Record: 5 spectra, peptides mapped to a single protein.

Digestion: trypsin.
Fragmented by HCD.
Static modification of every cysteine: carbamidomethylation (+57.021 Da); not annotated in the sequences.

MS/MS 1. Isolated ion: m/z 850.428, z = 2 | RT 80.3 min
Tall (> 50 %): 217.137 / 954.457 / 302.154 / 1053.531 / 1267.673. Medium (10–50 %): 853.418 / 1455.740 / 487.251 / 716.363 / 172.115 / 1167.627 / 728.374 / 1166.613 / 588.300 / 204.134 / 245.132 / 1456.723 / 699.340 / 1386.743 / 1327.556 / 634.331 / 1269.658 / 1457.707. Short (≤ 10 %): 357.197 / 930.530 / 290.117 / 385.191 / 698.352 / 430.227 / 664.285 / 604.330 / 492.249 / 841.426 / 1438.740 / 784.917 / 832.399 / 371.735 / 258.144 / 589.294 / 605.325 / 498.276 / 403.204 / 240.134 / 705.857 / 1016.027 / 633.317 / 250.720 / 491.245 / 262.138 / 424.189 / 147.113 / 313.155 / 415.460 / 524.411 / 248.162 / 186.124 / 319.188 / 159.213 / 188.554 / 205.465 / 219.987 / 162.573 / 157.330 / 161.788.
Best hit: MIGMTLVTHQTGPEGK
How sure: 0.99
Peak assignments: 217.137 [a_2] | 954.457 [y_9] | 302.154 [b_3] | 1053.531 [y_10] | 1267.673 [y_12] | 853.418 [y_8] | 1455.740 [y_14] | 487.251 [y_5] | 716.363 [y_7] | 728.374 [y_14^2] | 1166.613 [y_11] | 588.300 [y_6] | 204.134 [y_2] | 245.132 [b_2] | 699.340 [y_7-NH3] | 634.331 [y_12^2] | 290.117 [internal-GMT] | 698.352 [y_7-H2O] | 430.227 [y_4] | 841.426 [parent-H2O^2] | 784.917 [y_15^2] | 403.204 [internal-IGMT] | 147.113 [y_1] | 186.124 [y_2-H2O]

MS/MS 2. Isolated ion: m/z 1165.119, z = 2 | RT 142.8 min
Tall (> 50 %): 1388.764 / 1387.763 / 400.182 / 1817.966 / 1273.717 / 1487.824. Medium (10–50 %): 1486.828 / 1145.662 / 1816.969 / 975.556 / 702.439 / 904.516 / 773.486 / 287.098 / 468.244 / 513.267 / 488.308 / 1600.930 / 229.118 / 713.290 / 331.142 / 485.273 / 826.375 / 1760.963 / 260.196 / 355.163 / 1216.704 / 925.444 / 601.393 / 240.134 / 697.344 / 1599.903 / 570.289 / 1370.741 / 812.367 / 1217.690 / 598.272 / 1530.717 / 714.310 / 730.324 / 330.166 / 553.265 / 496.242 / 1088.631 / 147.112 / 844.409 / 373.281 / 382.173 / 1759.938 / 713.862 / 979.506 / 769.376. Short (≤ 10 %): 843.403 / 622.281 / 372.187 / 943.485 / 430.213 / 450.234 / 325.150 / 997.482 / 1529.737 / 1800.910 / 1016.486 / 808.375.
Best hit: LDGNIGCLVNGAGLAMATLDIIK
How sure: 0.99
Peak assignments: 1388.764 [y_14 iso1] | 1387.763 [y_14] | 400.182 [b_4] | 1817.966 [y_18 iso1] | 1273.717 [y_13] | 1487.824 [y_15 iso1] | 1486.828 [y_15] | 1145.662 [y_11] | 1816.969 [y_18] | 975.556 [y_9] | 702.439 [y_6] | 904.516 [y_8] | 287.098 [internal-DGN] | 513.267 [b_5] | 488.308 [y_4] | 229.118 [b_2] | 713.290 [b_7-NH3] | 331.142 [internal-IGC] | 485.273 [a_5] | 826.375 [b_8-NH3] | 260.196 [y_2] | 1216.704 [y_12] | 925.444 [b_9-NH3] | 601.393 [y_5] | 1599.903 [y_16] | 570.289 [b_6] | 1370.741 [y_14-NH3] | 730.324 [b_7] | 330.166 [internal-TLD] | 553.265 [b_6-NH3] | 496.242 [b_5-NH3] | 1088.631 [y_10] | 147.112 [y_1] | 373.281 [y_3] | 382.173 [b_4-H2O] | 1759.938 [y_17] | 843.403 [b_8] | 372.187 [a_4] | 430.213 [internal-GCLV]

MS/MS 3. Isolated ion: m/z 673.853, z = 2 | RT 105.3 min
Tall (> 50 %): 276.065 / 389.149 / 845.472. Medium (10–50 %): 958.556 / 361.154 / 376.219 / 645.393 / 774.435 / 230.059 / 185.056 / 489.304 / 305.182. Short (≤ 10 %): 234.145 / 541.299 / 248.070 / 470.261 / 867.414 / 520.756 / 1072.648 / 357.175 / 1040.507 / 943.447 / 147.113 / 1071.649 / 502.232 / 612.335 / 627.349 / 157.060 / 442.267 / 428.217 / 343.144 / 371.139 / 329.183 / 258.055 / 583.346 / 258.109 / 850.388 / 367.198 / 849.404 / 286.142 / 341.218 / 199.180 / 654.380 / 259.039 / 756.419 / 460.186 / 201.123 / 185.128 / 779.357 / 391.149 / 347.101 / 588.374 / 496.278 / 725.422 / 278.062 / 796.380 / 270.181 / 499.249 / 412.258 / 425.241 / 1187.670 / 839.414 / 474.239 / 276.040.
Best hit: CDIIAEGVIAASK
How sure: 0.99
Peak assignments: 276.065 [b_2] | 389.149 [b_3] | 845.472 [y_9] | 958.556 [y_10] | 361.154 [a_3] | 376.219 [y_4] | 645.393 [y_7] | 774.435 [y_8] | 489.304 [y_5] | 305.182 [y_3] | 234.145 [y_2] | 248.070 [a_2] | 1072.648 [y_11 iso1] | 357.175 [internal-AEGV] | 147.113 [y_1] | 1071.649 [y_11] | 502.232 [b_4] | 371.139 [b_3-H2O] | 258.055 [b_2-H2O] | 258.109 [internal-AEG] | 286.142 [internal-EGV] | 341.218 [internal-GVIA] | 756.419 [y_8-H2O] | 185.128 [internal-IA] | 588.374 [y_6] | 270.181 [internal-GVI] | 474.239 [a_4]

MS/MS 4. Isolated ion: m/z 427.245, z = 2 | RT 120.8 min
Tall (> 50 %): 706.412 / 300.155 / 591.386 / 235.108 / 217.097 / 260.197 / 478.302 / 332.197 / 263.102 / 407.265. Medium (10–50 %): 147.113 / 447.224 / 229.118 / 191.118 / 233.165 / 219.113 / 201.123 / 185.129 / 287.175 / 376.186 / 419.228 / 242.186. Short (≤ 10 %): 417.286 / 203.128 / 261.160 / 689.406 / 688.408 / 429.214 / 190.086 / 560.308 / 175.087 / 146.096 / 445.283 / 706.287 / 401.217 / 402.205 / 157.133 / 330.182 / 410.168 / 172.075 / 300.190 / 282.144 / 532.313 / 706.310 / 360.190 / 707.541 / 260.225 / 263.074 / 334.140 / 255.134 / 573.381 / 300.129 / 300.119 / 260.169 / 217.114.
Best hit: FDLAFIK
How sure: 0.99
Peak assignments: 706.412 [y_6] | 300.155 [internal-DLA] | 591.386 [y_5] | 235.108 [a_2] | 260.197 [y_2] | 478.302 [y_4] | 332.197 [internal-LAF] | 263.102 [b_2] | 407.265 [y_3] | 147.113 [y_1] | 447.224 [b_4] | 229.118 [internal-DL] | 191.118 [internal-AF-CO] | 233.165 [internal-FI-CO] | 219.113 [internal-AF] | 201.123 [internal-DL-CO] | 185.129 [internal-LA] | 376.186 [b_3] | 419.228 [a_4] | 242.186 [y_2-H2O] | 261.160 [internal-FI] | 688.408 [y_6-H2O] | 429.214 [b_4-H2O] | 445.283 [internal-LAFI] | 157.133 [internal-LA-CO]

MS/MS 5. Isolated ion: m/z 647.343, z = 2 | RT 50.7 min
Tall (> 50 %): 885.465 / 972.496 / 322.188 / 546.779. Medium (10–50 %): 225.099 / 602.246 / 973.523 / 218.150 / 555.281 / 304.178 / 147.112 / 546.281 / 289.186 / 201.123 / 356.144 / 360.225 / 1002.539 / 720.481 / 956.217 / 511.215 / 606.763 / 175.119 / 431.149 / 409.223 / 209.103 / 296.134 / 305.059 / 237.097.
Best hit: LAHSPEEAVAAAK
How sure: 0.99
Peak assignments: 885.465 [y_9] | 972.496 [y_10] | 322.188 [b_3] | 225.099 [internal-HS] | 218.150 [y_2] | 555.281 [y_11^2] | 304.178 [b_3-H2O] | 147.112 [y_1] | 546.281 [y_11-H2O^2] | 289.186 [y_3] | 201.123 [y_2-NH3] | 356.144 [internal-PEE] | 360.225 [y_4] | 409.223 [b_4] | 209.103 [internal-AH] | 296.134 [internal-AHS]

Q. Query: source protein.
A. Succinate--CoA ligase [ADP-forming] subunit beta (sucC, Q6MGW1, Bdellovibrio bacteriovorus).

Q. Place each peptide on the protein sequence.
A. LAHSPEEAVAAAK (24-36), MIGMTLVTHQTGPEGK (76-91), FDLAFIK (248-254), LDGNIGCLVNGAGLAMATLDIIK (255-277), CDIIAEGVIAASK (325-337).

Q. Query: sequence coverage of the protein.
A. covered=72; length=387 residues; coverage=19%